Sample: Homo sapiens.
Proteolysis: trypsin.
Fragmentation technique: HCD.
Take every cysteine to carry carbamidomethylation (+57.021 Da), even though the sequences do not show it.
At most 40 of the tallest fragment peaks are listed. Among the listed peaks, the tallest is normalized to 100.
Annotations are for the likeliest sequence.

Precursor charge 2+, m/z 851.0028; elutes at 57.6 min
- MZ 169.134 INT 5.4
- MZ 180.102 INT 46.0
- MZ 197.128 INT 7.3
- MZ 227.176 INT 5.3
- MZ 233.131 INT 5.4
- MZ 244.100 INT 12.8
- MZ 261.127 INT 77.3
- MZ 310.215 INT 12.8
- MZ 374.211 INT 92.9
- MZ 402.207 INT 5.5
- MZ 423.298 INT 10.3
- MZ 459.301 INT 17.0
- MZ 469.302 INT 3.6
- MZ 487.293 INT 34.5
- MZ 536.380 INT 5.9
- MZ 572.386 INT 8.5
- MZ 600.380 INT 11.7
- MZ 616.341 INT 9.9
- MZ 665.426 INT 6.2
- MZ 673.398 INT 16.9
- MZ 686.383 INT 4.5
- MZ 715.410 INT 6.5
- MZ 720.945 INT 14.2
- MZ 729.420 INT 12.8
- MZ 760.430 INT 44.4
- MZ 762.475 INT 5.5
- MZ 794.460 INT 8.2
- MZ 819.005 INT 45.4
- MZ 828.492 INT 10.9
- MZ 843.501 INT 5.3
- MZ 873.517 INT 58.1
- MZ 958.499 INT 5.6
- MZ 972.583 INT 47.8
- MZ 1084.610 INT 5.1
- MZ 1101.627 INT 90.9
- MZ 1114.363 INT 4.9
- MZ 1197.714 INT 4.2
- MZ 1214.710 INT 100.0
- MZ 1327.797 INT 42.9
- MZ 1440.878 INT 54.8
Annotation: 197.128 b2-CH4SO; 227.176 int LL; 233.131 a2; 261.127 b2; 310.215 b3-CH4SO; 374.211 b3; 423.298 b4-CH4SO; 459.301 a4; 469.302 int LLLE; 487.293 b4; 536.380 b5-CH4SO; 572.386 a5; 600.380 b5; 665.426 b6-CH4SO; 673.398 y6; 720.945 y13^2; 729.420 b6; 760.430 y7; 794.460 y14^2; 819.005 precursor-CH4SO^2; 828.492 b7; 873.517 y8; 972.583 y9; 1101.627 y10; 1214.710 y11; 1327.797 y12; 1440.878 y13
Rank 1: LM(+15.99)LLLEVISGERLAK
ID confidence: almost certain
Lower-ranked matches: nothing close
Mods: oxidation on M2
Elemental formula: C76H137N19O22S
Monoisotopic mass: 1699.9906 Da
Precursor neutral mass: 1699.991 Da